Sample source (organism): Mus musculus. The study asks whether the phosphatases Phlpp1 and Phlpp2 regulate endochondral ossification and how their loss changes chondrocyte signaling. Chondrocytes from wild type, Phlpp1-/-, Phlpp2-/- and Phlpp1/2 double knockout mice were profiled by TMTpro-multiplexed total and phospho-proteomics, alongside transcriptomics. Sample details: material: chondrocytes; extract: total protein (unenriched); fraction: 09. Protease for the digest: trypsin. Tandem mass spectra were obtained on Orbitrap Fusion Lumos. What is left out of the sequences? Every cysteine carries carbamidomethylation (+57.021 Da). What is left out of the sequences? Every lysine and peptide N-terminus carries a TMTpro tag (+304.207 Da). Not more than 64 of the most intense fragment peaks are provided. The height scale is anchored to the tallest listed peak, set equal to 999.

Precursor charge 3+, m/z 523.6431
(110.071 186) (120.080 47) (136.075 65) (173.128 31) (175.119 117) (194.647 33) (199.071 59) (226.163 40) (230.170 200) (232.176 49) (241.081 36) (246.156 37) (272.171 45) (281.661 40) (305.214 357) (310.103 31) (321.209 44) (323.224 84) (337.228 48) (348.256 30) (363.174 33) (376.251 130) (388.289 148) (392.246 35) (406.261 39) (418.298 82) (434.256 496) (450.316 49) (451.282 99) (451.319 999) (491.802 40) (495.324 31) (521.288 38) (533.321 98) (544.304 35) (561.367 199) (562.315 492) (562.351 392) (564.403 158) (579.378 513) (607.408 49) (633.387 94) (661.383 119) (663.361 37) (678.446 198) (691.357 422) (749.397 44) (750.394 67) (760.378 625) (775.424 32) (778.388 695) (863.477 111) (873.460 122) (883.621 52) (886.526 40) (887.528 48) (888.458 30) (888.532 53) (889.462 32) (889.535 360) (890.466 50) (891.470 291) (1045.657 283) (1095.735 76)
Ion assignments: 226.163 is y1^2 | 305.214 is tag ion | 406.261 is a1 | 434.256 is b1 | 451.319 is y1 | 544.304 is b2-H2O | 561.367 is y2-H2O | 562.315 is b2 | 562.351 is y2-NH3 | 579.378 is y2 | 663.361 is a3 | 678.446 is y3 | 691.357 is b3 | 750.394 is a4 | 760.378 is b4-H2O | 778.388 is b4 | 863.477 is a5 | 873.460 is b5-H2O | 891.470 is b5
Leading candidate: EQESLVQK 0.99
Theoretical neutral mass: 1567.9067 Da; Mass error: +0.5 ppm; Share of listed intensity explained: 64%; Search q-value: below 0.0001; Taxon: Mus musculus; Neutral mass: 1567.907 Da